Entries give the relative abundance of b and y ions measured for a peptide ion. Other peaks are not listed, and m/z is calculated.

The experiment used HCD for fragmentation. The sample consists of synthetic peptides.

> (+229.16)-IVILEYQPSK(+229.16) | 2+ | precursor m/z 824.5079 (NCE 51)
343.254 999 b1
376.276 140 y1
442.323 709 b2
463.308 80 y2
555.407 290 b3
560.361 150 y3
668.491 90 b4
797.533 40 b5

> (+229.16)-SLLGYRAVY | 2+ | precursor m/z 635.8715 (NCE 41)
182.081 130 y1
281.150 50 y2
317.202 360 b1
430.286 500 b2
460.282 519 b6^2+
495.800 90 b7^2+
508.288 80 y4
543.370 559 b3
545.335 70 b8^2+
600.392 999 b4
671.351 50 y5
728.373 190 y6
763.455 330 b5
841.457 200 y7
954.541 190 y8

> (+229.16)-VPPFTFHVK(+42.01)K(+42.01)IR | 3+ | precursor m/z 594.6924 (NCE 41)
175.119 180 y1
288.203 60 y2
329.239 999 b1
426.291 110 b2
432.774 180 y6^2+
458.309 100 y3
506.309 20 y7^2+
528.297 40 b7^2+
577.832 20 b8^2+
628.414 440 y4
662.884 20 b9^2+
670.413 160 b4
678.893 60 y10^2+
727.482 500 y5
771.460 170 b5
864.541 270 y6
918.529 100 b6
1011.610 90 y7
1112.657 50 y8
1259.726 10 y9
1356.779 20 y10

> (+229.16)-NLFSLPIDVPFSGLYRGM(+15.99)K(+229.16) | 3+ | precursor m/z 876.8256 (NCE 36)
344.213 599 b1
376.276 133 y1
457.297 544 b2
580.333 44 y3
604.366 500 b3
691.398 799 b4
700.882 155 y10^2+
750.416 333 y11^2+
804.482 999 b5
807.929 22 y12^2+
864.471 11 y13^2+
901.534 33 b6
912.998 178 y14^2+
969.540 22 y15^2+
1013.056 44 y16^2+
1014.619 55 b7
1025.072 22 b16^2+
1053.583 22 b17^2+
1069.603 11 y7
1086.590 33 y17^2+
1127.101 11 b18^2+
1129.646 566 b8
1143.132 11 y18^2+
1156.635 11 y8
1228.714 144 b9
1303.703 11 y9
1400.756 89 y10
1499.824 11 y11
1614.851 11 y12
1824.988 22 y14